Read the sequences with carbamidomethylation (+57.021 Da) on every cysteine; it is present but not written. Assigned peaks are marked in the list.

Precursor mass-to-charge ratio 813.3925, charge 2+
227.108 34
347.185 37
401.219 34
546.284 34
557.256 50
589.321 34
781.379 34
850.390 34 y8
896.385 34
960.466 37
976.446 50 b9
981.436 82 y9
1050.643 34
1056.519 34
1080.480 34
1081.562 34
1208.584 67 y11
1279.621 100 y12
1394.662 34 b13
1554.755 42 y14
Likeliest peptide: AQFAQVMAEVGDFGR (confidence 0.99)
Precursor mass error: +2.3 ppm | Share of listed intensity explained: 47% | Cleavages seen: 7 of 14 | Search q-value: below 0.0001 | Species: Mus musculus | Neutral mass: 1624.770 Da | Residues the ladder does not order: Q2-F3, Q5-V6, A8-E9, V10-F13, G14-R15

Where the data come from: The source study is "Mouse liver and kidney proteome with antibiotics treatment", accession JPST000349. Source organism: Mus musculus. Sample details: material: kidney. Proteolysis was carried out with trypsin. The experiment used TripleTOF 5600 as its mass spectrometer.